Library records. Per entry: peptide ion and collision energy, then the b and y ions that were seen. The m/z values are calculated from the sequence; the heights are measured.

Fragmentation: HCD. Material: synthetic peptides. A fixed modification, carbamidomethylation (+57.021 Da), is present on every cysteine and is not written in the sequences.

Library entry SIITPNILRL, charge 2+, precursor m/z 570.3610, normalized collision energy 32
132.10 2 y1
201.12 40 b2
288.20 2 y2
314.21 13 b3
363.24 37 y6^2
401.29 4 y3
413.76 8 y7^2
415.26 10 b4
514.37 3 y4
628.41 7 y5
725.47 100 y6
826.51 61 y7
939.60 58 y8

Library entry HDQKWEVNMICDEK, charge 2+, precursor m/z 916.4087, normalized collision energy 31
147.11 12 y1
253.09 100 b2
276.16 35 y2
381.15 24 b3
391.18 24 y3
509.25 35 b4
551.21 82 y4
584.76 12 b9^2
664.30 24 y5
695.33 18 b5
726.34 6 y11^2
778.83 18 b12^2
790.37 12 y12^2
795.34 18 y6
824.37 24 b6
843.36 12 b13^2
847.88 18 y13^2
909.38 47 y7
923.44 24 b7
1008.45 29 y8
1037.48 12 b8
1137.49 47 y9
1168.52 18 b9
1281.60 35 b10
1323.57 59 y10
1451.67 24 y11
1556.66 12 b12
1579.72 18 y12
1694.75 12 y13

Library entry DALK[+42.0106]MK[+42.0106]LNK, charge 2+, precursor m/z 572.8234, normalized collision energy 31
147.11 15 y1
187.07 44 b2
261.16 32 y2
300.16 19 b3
301.15 1 b5^2
374.24 24 y3
423.25 21 y6^2
470.26 17 b4
479.79 31 y7^2
515.31 1 y8^2
544.35 36 y4
601.30 5 b5
675.39 100 y5
771.41 5 b6
845.49 73 y6
884.49 2 b7
958.58 22 y7

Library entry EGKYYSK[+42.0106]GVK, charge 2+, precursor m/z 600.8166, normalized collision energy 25
147.11 25 y1
246.18 3 y2
303.20 11 y3
315.17 12 b3
473.31 6 y4
478.23 22 b4
507.78 46 y8^2
536.30 55 y9^2
560.34 33 y5
641.29 6 b5
723.40 66 y6
886.47 100 y7
898.43 3 b7
1054.52 14 b9

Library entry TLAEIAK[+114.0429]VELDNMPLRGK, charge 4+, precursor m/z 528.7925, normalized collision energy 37
147.11 6 y1
204.13 4 y2
215.14 38 b2
285.69 10 y5^2
286.18 7 b3
351.21 2 y6^2
360.24 5 y3
408.23 2 y7^2
415.22 9 b4
465.74 2 y8^2
473.32 9 y4
522.29 4 y9^2
528.30 7 b5
570.37 100 y5
586.81 3 y10^2
599.34 3 b6
636.34 8 y11^2
701.41 12 y6
757.41 6 y12^2
792.93 8 y13^2
815.46 17 y7
841.48 4 b7
849.47 3 y14^2
930.48 17 y8
1043.57 12 y9
1172.61 16 y10
1271.68 9 y11

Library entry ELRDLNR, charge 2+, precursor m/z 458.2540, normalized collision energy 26
175.12 21 y1
289.16 5 y2
337.19 2 y5^2
393.73 100 y6^2
399.24 4 b3
402.25 26 y3
514.26 20 b4
517.27 11 y4
627.35 4 b5
741.39 20 b6

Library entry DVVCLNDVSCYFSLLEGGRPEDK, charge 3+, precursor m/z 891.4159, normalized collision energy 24
147.11 1 y1
215.10 63 b2
262.14 4 y2
314.17 27 b3
379.69 1 y7^2
474.20 14 b4
488.24 4 y4
500.76 1 y9^2
587.29 9 b5
600.81 3 y11^2
674.35 1 y12^2
701.33 3 b6
758.38 6 y7
816.36 3 b7
835.90 6 y14^2
879.41 38 y15^2
887.42 5 y8
915.42 3 b8
928.95 21 y16^2
986.46 26 y17^2
1000.51 4 y9
1043.48 92 y18^2
1100.02 82 y19^2
1113.59 1 y10
1180.04 100 y20^2
1200.62 3 y11
1229.57 24 y21^2
1347.69 1 y12

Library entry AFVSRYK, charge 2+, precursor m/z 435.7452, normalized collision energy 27
147.11 3 y1
219.11 39 b2
310.18 1 y2
318.18 3 b3
326.69 18 y5^2
400.23 31 y6^2
466.28 3 y3
553.31 50 y4
561.31 3 b5
652.38 100 y5
724.38 2 b6
799.45 7 y6

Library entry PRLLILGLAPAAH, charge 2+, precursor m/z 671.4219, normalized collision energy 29
156.08 100 y1
227.11 27 y2
254.16 4 b2
298.15 3 y3
382.26 1 b7^2
395.20 62 y4
438.81 4 b8^2
466.24 14 y5
474.32 7 b9^2
480.33 2 b4
522.85 4 b10^2
558.37 6 b11^2
593.41 6 b5
593.89 4 b12^2
636.35 6 y7
706.50 6 b6
749.43 5 y8
763.52 6 b7
862.51 2 y9
876.60 16 b8
947.64 57 b9
1115.73 15 b11
1186.77 57 b12

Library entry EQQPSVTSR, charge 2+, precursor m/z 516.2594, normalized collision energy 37
175.12 6 y1
258.11 9 b2
262.15 4 y2
323.68 7 y6^2
363.20 17 y3
386.17 2 b3
462.27 7 y4
549.30 16 y5
646.35 100 y6
774.41 16 y7

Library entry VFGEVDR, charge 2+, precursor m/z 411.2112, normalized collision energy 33
175.12 47 y1
247.14 4 b2
290.15 4 y2
304.17 1 b3
389.21 13 y3
433.21 2 b4
518.26 4 y4
575.28 100 y5
722.35 46 y6